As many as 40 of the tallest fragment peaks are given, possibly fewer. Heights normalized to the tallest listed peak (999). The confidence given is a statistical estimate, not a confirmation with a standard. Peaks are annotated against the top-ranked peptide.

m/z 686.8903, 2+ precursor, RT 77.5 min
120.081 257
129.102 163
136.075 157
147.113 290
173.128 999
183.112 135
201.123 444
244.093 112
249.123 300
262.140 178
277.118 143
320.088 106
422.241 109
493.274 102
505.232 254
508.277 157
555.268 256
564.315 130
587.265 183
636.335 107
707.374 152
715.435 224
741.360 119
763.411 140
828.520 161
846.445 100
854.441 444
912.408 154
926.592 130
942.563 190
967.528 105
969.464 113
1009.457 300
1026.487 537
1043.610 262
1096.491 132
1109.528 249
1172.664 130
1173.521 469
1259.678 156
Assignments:
y1 147.113
y6 715.435
y7 828.520
y8 942.563
y9 1043.610
y11 1259.678
b2 201.123
y1-18 129.102
b2-18 183.112
a2 173.128
Candidate: LSETNLNVELLK
Certainty: high, 99%
Other candidates: n/a
Elemental formula: C60H105N15O21; Calculated mass: 1371.7609 Da; Intensity explained: 34%; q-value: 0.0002; Protein match: N-terminal kinase-like protein (Scyl1, Q5M9F8); Taxon: Rattus norvegicus; Neutral mass: 1371.766 Da; Residues the ladder does not order: N7-L11
Probably mixed in: TVM(ox)GDFAQFVDK, charge 2, m/z 687.32; its peaks: y2 262.140, y4 508.277, y5 636.335, y6 707.374, y7 854.441, y8 969.464, y9 1026.487, y10 1173.521

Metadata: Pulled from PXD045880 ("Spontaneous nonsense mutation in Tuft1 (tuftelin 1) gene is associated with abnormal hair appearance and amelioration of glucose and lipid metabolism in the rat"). The analysed material came from Rattus norvegicus. Conditions of this sample: strain: BXH6 recombinant inbred; material: liver; genotype: wild type. enzyme=trypsin. Recorded with HCD fragmentation (instrument: Orbitrap Exploris 480).